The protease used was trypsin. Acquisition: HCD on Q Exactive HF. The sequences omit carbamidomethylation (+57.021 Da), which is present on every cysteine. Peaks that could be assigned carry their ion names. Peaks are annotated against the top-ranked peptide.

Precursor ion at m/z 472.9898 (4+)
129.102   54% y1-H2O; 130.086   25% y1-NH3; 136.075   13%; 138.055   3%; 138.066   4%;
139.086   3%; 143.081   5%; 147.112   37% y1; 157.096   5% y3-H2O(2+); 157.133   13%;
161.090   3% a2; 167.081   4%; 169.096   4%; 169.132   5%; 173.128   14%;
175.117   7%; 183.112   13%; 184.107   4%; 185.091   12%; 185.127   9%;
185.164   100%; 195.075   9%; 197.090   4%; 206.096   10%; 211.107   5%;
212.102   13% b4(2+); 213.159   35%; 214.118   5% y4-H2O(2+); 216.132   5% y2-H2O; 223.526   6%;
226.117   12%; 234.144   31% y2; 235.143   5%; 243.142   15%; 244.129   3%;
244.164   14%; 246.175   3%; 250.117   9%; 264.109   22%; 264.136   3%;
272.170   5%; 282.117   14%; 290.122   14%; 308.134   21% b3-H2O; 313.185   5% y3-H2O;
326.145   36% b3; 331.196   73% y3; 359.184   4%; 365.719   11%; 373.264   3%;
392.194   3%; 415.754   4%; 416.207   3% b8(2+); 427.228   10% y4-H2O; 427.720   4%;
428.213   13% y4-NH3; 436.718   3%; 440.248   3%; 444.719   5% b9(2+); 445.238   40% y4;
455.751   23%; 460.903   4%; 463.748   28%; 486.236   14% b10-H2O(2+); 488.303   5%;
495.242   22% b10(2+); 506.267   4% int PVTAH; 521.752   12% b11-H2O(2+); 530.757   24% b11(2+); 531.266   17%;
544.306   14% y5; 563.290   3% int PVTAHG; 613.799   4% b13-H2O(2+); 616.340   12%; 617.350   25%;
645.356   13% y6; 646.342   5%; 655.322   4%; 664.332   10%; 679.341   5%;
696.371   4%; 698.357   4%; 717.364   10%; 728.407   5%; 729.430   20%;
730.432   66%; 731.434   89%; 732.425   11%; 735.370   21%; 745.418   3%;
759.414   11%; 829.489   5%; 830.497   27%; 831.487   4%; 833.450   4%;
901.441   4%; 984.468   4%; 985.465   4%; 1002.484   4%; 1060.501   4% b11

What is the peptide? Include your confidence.
STHPVTAHGTAPSTVNPSK - almost certain